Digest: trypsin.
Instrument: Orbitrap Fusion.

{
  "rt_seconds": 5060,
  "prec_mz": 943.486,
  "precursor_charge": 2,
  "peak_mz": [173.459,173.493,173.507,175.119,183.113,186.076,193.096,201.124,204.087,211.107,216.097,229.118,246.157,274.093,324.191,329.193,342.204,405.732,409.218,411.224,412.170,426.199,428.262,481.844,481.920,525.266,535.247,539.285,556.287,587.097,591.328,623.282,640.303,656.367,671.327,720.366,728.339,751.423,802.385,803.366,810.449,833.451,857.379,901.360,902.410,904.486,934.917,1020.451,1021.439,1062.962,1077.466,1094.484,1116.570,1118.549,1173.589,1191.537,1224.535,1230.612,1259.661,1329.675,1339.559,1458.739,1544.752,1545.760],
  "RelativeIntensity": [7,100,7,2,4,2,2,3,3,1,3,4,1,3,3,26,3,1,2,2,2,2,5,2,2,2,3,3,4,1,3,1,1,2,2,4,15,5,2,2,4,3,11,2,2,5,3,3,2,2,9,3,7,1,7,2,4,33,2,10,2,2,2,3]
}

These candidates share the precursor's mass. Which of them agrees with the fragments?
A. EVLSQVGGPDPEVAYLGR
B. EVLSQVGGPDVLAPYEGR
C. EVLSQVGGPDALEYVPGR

Answer: C
How many b and y ions match? 10 for A, 10 for B and 14 for C.

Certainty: 0.99
Assignments:
175.119	y_1
329.193	y_3
428.262	y_4
591.328	y_5
720.366	y_6
833.451	y_7
904.486	y_8
1116.570	y_10
1173.589	y_11
1230.612	y_12
1329.675	y_13
229.118	b_2
342.204	b_3
656.367	b_6
211.107	b_2-H2O
324.191	b_3-H2O
411.224	b_4-H2O
539.285	b_5-H2O
201.124	a_2